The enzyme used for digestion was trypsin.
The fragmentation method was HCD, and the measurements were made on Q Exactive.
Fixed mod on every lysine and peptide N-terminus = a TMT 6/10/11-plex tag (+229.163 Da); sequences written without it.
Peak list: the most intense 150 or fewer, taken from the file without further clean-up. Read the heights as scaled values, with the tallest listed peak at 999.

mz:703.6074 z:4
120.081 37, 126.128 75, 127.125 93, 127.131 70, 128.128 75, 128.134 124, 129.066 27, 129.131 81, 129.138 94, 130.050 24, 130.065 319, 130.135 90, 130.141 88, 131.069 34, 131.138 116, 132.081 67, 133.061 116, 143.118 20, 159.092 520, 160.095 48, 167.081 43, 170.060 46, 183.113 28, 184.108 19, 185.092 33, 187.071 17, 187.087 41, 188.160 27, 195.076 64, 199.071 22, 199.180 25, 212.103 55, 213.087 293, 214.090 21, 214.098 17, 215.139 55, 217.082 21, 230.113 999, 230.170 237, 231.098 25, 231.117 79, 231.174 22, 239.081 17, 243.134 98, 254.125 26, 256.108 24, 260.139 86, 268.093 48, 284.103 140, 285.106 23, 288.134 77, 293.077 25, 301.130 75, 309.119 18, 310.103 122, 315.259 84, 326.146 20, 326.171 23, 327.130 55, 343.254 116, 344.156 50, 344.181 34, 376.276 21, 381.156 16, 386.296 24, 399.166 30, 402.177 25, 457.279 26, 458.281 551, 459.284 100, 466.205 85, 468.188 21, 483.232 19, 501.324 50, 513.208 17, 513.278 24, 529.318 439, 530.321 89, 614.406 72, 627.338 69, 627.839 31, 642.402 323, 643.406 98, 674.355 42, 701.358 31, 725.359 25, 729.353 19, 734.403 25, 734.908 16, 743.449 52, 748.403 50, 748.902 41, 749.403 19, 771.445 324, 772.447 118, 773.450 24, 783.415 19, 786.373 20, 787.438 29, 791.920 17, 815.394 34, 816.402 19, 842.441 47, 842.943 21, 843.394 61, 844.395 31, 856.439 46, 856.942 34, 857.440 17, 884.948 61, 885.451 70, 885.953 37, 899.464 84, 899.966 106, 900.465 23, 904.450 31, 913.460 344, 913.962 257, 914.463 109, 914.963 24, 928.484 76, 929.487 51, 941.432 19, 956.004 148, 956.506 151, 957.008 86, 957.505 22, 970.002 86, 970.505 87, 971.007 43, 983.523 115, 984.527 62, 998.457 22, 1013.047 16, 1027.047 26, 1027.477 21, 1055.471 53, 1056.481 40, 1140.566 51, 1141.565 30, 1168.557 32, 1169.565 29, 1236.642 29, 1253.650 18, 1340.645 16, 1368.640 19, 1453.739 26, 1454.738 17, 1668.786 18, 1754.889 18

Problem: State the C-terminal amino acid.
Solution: Asparagine, symbol N.

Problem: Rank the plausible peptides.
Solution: LDALEPDNRIESEGGLIETWNPN
Certainty: 99%

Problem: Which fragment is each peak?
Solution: 133.06 -> y1, 230.11 -> y2, 344.16 -> y3, 343.25 -> b1, 458.28 -> b2, 529.32 -> b3, 642.40 -> b4, 771.45 -> b5, 983.52 -> b7, 627.34 -> b9++, 748.40 -> b11++, 791.92 -> b12++, 856.44 -> b13++, 884.95 -> b14++, 913.46 -> b15++, 970.00 -> b16++, 212.10 -> y2-H2O, 213.09 -> y2-NH3, 326.15 -> y3-H2O, 327.13 -> y3-NH3, 513.21 -> y4-NH3, 1168.56 -> y21-H2O++, 1236.64 -> b9-NH3, 904.45 -> b15-H2O++, 315.26 -> a1, 501.32 -> a3, 614.41 -> a4, 743.45 -> a5, 187.07 -> int. DA, 199.07 -> int. ES-H2O, 215.14 -> int. LE-CO, 217.08 -> int. ES, 231.10 -> int. ET, 243.13 -> int. LE, 260.14 -> int. TW-CO, 288.13 -> int. TW, 301.13 -> int. WN, 326.17 -> int. IET-H2O, 344.18 -> int. IET, 402.18 -> int. TWN, 483.23 -> int. PDNR, 513.28 -> int. NRIE, 725.36 -> int. PDNRIE, 159.09 -> immonium W, 230.17 -> intact tag, 126.13 -> reporter ion, 127.13 -> reporter ion, 127.13 -> reporter ion, 128.13 -> reporter ion, 128.13 -> reporter ion, 129.13 -> reporter ion, 129.14 -> reporter ion, 130.14 -> reporter ion, 130.14 -> reporter ion, 131.14 -> reporter ion, 160.10 -> immonium W iso1, 214.09 -> y2-NH3 iso1, 231.12 -> y2 iso1, 231.17 -> intact tag iso1, 459.28 -> b2 iso1, 530.32 -> b3 iso1, 627.84 -> b9++ iso1, 643.41 -> b4 iso1, 748.90 -> b11++ iso1, 749.40 -> b11++ iso2, 772.45 -> b5 iso1, 773.45 -> b5 iso2, 856.94 -> b13++ iso1, 857.44 -> b13++ iso2, 885.45 -> b14++ iso1, 885.95 -> b14++ iso2, 913.96 -> b15++ iso1, 914.46 -> b15++ iso2, 914.96 -> b15++ iso3, 970.51 -> b16++ iso1, 971.01 -> b16++ iso2, 984.53 -> b7 iso1

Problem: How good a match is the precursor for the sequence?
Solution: Since the calculated m/z is 703.6054, the error works out to +2.8 ppm.